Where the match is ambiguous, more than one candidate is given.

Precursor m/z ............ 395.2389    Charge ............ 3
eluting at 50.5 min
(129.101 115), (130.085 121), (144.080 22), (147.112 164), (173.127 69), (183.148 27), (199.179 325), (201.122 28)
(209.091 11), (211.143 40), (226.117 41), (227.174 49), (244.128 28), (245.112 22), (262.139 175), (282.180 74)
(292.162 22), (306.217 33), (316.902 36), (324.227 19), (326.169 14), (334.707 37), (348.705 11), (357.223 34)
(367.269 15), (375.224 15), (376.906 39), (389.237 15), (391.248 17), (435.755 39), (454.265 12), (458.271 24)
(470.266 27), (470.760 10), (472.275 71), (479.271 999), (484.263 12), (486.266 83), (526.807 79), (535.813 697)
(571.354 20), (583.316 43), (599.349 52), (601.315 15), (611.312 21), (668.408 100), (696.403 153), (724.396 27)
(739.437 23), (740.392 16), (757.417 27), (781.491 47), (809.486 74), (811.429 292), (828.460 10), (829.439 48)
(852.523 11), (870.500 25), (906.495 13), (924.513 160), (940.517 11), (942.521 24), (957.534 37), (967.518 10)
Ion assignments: 147.112 [y1 +K] | 262.139 [y2 +D] | 375.224 [y3 +L] | 472.275 [y4 +P] | 601.315 [y5 +E] | 757.417 [y6 +R] | 870.500 [y7 +L] | 435.755 [y7++] | 957.534 [y8 +S] | 479.271 [y8++] | 535.813 [y9++ +L] | 227.174 [b2 +LL] | 809.486 [b7] | 129.101 [y1-H2O] | 130.085 [y1-NH3] | 244.128 [y2-H2O] | 245.112 [y2-NH3] | 454.265 [y4-H2O] | 740.392 [y6-NH3] | 470.266 [y8-H2O++] | 470.760 [y8-NH3++] | 526.807 [y9-H2O++] | 199.179 [a2] | 781.491 [a7] | 389.237 [prec-H2O+++] | 173.127 [int. LS-CO] | 183.148 [int. PL-CO] | 201.122 [int. LS] | 211.143 [int. PL] | 326.169 [int. PLD] | 357.223 [int. SLR] | 486.266 [int. SLRE]
Top candidate: LLSLREPLDK
Match confidence: 0.99
Modified residues: none | Theoretical neutral mass: 1182.6972 Da | Precursor error: -2.0 ppm | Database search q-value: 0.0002

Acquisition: The study's record names Yarrowia lipolytica and Rhodotorula toruloides. Sample conditions: strain: IFO0880; material: cells; method: label-free data-dependent acquisition, Orbitrap Fusion Lumos. Peptides were generated by digestion with trypsin. Fragmentation technique: HCD.